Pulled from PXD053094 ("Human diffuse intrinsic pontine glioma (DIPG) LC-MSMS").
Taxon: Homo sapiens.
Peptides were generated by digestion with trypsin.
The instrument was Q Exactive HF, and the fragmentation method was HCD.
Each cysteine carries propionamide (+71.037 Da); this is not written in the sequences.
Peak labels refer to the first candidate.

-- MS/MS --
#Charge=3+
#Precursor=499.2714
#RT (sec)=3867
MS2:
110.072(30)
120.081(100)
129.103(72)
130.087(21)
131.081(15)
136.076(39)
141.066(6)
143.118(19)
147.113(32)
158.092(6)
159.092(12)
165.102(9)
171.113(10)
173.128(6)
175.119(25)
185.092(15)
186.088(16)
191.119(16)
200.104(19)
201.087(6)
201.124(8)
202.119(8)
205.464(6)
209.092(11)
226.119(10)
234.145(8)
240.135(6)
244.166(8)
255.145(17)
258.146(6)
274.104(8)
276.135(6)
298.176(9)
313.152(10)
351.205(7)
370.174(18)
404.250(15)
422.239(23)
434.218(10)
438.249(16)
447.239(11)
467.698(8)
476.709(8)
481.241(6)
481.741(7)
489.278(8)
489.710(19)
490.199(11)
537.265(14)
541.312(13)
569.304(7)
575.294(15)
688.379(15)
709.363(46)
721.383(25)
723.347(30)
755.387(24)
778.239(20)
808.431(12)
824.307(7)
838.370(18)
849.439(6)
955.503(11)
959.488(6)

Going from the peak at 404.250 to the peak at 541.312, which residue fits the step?
Observed 137.062, residue mass 137.059, matched to histidine (H).

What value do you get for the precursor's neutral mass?
Evaluating 3 × (m/z − 1.00728) gives 1494.792 Da.

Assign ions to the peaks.
110.072	immonium H
120.081	immonium F
129.103	y1-H2O
130.087	y1-NH3
147.113	y1
234.145	y2
240.135	int. GIS-H2O
258.146	int. GIS
404.250	y4
438.249	b4
447.239	y13 3+
541.312	y5
575.294	b11 2+
688.379	y6
709.363	b7
808.431	b8
955.503	b9
959.488	y9

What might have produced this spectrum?
RPPSVGDVFHGISK (confidence 0.99)